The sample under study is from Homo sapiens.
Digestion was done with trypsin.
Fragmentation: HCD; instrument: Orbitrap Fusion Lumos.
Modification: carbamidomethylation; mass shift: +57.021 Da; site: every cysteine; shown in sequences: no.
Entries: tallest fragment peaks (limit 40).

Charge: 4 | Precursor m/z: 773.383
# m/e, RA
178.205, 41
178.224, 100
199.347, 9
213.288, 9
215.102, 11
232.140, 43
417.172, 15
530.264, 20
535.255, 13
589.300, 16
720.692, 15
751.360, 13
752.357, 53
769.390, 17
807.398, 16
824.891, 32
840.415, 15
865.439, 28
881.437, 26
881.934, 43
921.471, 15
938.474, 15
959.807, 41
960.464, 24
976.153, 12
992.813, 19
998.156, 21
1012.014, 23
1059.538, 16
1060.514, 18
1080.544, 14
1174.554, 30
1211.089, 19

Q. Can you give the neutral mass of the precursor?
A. Neutral mass: 3089.503 Da; formula: (m/z − 1.00728) × 4.

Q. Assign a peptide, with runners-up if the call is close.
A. VDDK(gg)VNFHFILFNNVDGHLYELDGR
Certainty: 99%

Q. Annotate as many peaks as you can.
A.
752.36,y6
881.93,y15^2+ 13C
232.14,y2
824.89,y14^2+
1174.55,y10
865.44,y7
881.44,y15^2+
530.26,y9^2+
769.39,y19^3+
1059.54,y9
807.40,y20^3+
589.30,y5
840.42,y21^3+
535.26,b8^2+
751.36,y13^2+
215.10,b2

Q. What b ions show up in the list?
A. b2 and b8.

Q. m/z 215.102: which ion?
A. At m/z 215.102 the ion is b2, which denotes the first 2 residues (VD), charge 1+.

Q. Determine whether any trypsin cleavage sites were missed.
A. There are none.

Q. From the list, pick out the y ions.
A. y2, y5, y6, y7, y9, y10, y13, y14, y15, y19, y20 and y21.